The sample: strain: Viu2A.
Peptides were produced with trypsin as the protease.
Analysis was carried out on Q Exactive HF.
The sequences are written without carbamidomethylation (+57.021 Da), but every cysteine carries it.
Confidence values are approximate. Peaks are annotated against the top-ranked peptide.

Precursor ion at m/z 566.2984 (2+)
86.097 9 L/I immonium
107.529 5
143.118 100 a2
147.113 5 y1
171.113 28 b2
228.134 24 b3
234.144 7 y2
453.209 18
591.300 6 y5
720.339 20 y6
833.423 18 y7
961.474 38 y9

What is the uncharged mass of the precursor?
1130.582 Da, where the mass equals 2 times (m/z − 1.00728).

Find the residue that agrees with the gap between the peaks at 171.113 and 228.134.
They sit 57.021 apart, and that matches glycine (G) (residue mass 57.021).

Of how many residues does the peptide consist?
11 residues in total.

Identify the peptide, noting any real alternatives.
- AVGALEEDISK (99%)

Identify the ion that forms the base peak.
The identity of the m/z 143.118 peak is a2: the first 2 residues (AV), charge 1+, minus CO.

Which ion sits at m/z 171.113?
Peak m/z 171.113 -> b2: the first 2 residues (AV), charge 1+.

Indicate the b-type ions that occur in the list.
b2 and b3.

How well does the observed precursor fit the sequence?
Calculated m/z: 566.2982; error: +0.3 ppm.